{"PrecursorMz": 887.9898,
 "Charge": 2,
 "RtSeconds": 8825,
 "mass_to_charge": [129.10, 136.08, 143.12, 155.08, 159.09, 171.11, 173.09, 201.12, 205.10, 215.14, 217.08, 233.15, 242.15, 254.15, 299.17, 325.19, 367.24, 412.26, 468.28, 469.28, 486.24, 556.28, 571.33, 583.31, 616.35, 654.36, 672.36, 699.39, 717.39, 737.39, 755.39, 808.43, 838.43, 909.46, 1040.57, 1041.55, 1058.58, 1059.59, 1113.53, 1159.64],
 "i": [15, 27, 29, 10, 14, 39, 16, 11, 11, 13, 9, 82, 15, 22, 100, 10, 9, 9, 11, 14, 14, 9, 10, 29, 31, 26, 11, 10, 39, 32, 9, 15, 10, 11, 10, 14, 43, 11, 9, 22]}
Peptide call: GLQLGFTPGVLTDATATL
Reliability: fairly high
Alternatives: none found
Mods: none
Calculated mass: 1773.9513 Da
Source protein: Glyoxylate reductase/hydroxypyruvate reductase (NEMVEDRAFT_v1g185114, A7S382)
Species: Nematostella vectensis
Measured neutral mass: 1773.965 Da
Cleavage: one end was not made by the enzyme
Stretches of unproven order: G1-L2, P8-A16, T17-L18
Annotation:
ion	m/z
b(3)	299.17
y(2)	233.15
y(11)	1058.58
b(7)	717.39
b(2)	171.11
b(6)	616.35
internal-PGVLTD	583.31
a(2)	143.12
internal-PGV	254.15
internal-AT	173.09
internal-LQ	242.15
b(5)	469.28
y(2)-H2O	215.14
internal-PGVLT	468.28
internal-GF	205.10
y(11)-H2O	1040.57
b(7)-H2O	699.39
internal-PG	155.08
internal-PGVL	367.24
b(4)	412.26

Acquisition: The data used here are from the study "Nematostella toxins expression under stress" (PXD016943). The analysed material came from Nematostella vectensis. The sample: material: whole polyps (3 females pooled); strain: North Carolina population; treatment: control (20 °C, normal conditions). The digest was prepared with trypsin. Peptides were fragmented with HCD and the spectra were recorded on Q Exactive.